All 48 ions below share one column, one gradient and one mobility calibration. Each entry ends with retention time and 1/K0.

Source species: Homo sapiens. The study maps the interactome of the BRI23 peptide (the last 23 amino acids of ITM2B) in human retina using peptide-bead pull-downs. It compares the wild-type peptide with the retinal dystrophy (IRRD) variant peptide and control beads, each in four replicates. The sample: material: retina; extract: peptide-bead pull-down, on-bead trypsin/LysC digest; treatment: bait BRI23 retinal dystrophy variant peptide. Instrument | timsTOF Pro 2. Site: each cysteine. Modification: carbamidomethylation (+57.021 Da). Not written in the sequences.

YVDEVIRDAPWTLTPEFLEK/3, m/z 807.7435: 41.5 min, 1/K0 1.048
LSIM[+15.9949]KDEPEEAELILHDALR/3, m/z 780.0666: 40.2 min, 1/K0 1.058
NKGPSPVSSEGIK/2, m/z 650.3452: 9.1 min, 1/K0 0.932
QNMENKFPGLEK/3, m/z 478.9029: 18.2 min, 1/K0 0.761
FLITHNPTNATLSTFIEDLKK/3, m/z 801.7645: 40.2 min, 1/K0 1.088
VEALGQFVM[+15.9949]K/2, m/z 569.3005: 30.3 min, 1/K0 0.904
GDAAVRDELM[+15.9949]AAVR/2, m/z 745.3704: 27.9 min, 1/K0 1.073
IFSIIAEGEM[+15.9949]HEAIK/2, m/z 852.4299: 33.1 min, 1/K0 1.154
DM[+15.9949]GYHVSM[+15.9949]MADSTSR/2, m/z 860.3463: 21.2 min, 1/K0 1.088
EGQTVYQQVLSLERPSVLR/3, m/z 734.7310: 36.4 min, 1/K0 0.965
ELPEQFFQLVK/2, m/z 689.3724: 41.4 min, 1/K0 1.006
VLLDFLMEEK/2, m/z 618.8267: 40.9 min, 1/K0 0.958
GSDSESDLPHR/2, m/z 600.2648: 7.6 min, 1/K0 0.906
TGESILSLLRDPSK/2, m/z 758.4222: 36.3 min, 1/K0 1.073
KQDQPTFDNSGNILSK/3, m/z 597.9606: 19.2 min, 1/K0 0.823
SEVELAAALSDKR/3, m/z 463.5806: 23.9 min, 1/K0 0.811
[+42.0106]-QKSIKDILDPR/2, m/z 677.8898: 19.7 min, 1/K0 1.024
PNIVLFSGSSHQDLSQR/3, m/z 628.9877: 27.0 min, 1/K0 0.858
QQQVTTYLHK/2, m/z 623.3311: 13.1 min, 1/K0 0.934
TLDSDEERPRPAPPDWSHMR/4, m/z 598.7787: 19.0 min, 1/K0 0.910
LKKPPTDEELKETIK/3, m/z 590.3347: 12.9 min, 1/K0 0.891
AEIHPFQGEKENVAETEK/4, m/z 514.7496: 13.3 min, 1/K0 0.854
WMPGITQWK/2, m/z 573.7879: 33.0 min, 1/K0 0.893
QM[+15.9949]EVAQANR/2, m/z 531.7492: 5.2 min, 1/K0 0.829
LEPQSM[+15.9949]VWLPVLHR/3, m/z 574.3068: 39.6 min, 1/K0 0.842
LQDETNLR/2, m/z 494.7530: 9.4 min, 1/K0 0.839
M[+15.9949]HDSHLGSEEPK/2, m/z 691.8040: 5.3 min, 1/K0 0.967
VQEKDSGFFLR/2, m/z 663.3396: 21.8 min, 1/K0 0.979
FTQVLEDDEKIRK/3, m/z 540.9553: 14.8 min, 1/K0 0.815
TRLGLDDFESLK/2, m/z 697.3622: 30.2 min, 1/K0 1.022
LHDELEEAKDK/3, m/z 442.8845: 7.8 min, 1/K0 0.761
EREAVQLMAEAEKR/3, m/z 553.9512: 18.9 min, 1/K0 0.846
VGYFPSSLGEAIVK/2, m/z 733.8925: 35.7 min, 1/K0 1.037
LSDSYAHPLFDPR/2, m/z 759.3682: 25.0 min, 1/K0 1.091
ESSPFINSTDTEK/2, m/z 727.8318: 16.4 min, 1/K0 0.993
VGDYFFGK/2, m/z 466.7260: 25.8 min, 1/K0 0.807
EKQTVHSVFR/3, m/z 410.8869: 8.8 min, 1/K0 0.756
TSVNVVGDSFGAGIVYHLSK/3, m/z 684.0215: 35.6 min, 1/K0 0.991
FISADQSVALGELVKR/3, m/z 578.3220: 32.5 min, 1/K0 0.896
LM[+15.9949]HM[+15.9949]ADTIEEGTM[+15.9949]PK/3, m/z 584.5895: 23.6 min, 1/K0 0.853
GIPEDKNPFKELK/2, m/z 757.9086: 20.8 min, 1/K0 1.074
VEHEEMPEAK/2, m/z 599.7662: 7.6 min, 1/K0 0.888
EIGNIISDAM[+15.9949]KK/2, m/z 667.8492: 28.2 min, 1/K0 0.996
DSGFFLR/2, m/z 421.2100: 27.8 min, 1/K0 0.772
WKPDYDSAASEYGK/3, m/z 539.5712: 17.3 min, 1/K0 0.869
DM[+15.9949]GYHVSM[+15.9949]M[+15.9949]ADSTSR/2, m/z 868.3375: 21.2 min, 1/K0 1.079
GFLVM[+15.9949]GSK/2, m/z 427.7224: 23.6 min, 1/K0 0.774
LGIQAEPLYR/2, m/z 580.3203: 25.1 min, 1/K0 0.944